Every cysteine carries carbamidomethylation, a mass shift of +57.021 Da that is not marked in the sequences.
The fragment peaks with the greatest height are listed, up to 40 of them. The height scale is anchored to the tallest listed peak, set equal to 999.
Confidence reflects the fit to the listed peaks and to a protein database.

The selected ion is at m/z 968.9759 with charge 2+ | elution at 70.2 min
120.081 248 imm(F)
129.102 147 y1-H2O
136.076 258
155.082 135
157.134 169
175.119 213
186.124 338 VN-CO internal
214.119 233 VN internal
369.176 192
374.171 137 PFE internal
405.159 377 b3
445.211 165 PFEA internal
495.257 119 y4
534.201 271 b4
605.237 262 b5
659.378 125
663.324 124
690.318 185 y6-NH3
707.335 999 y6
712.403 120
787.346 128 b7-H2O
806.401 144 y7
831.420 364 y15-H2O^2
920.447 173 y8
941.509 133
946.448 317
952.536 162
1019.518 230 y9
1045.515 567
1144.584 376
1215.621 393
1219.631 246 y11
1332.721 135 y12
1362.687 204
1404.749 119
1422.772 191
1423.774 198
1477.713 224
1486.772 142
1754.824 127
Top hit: CPFEAISIVNVPDNFSK (confidence 99%)
Chemical formula: C87H133N21O27S; Calculated mass: 1935.9400 Da; Error: -1.4 ppm; Bonds covered: 9 of 16; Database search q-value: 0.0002
Apparently also in the isolation window: AIGGYDFAVVDGDEIELR, 2+, precursor 969.98. Ions: y1 at 175.12 | y8 at 946.45 | y9 at 1045.52 | y10 at 1144.58 | y11 at 1215.62 | y12 at 1362.69 | y13 at 1477.71 | y16 at 1754.82

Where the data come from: Experimental condition: organism: Metallosphaera javensis and Candidatus Micrarchaeota ARM-1; material: whole cells; treatment: co-culture with symbiont ARM-1. Enzymatic digestion was performed using trypsin. Fragmentation: HCD; instrument: Orbitrap Exploris 480.